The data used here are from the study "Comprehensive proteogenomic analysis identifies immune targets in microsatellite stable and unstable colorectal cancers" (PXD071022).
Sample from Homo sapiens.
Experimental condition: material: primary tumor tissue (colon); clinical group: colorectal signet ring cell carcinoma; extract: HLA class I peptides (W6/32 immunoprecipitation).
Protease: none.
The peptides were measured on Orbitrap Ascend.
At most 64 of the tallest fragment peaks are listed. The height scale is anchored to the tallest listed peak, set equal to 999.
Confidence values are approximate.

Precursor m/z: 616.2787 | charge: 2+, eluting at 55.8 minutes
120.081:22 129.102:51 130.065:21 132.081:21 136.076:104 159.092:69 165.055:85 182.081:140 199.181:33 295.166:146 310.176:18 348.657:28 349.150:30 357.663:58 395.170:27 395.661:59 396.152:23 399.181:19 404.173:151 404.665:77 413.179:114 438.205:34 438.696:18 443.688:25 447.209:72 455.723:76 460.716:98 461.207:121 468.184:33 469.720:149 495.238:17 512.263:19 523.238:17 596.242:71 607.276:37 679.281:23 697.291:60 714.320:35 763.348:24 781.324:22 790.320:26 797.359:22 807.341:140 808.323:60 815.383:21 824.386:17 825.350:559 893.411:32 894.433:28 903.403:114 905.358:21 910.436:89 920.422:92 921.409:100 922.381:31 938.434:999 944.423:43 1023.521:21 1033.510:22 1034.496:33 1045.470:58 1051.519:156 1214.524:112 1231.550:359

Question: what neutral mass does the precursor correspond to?
That works out to 1230.543 Da: (m/z − 1.00728) × 2.

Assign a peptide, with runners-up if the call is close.
WTEKMMDKY
ID confidence: 99%
Close rivals: n/a

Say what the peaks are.
136.076 is Y immonium; 159.092 is W immonium; 182.081 is y1; 310.176 is y2; 523.238 is y8++; 607.276 is parent-H2O++; 790.320 is b6-NH3; 815.383 is y6; 905.358 is b7-NH3; 922.381 is b7; 944.423 is y7; 1045.470 is y8; 1231.550 is parent
Apparently also in the isolation window: NTDHQTQLLY, charge 2, m/z 616.80; its peaks: 295.166 is y2; 468.184 is b4; 596.242 is b5; 697.291 is b6; 825.350 is b7; 938.434 is b8; 1051.519 is b9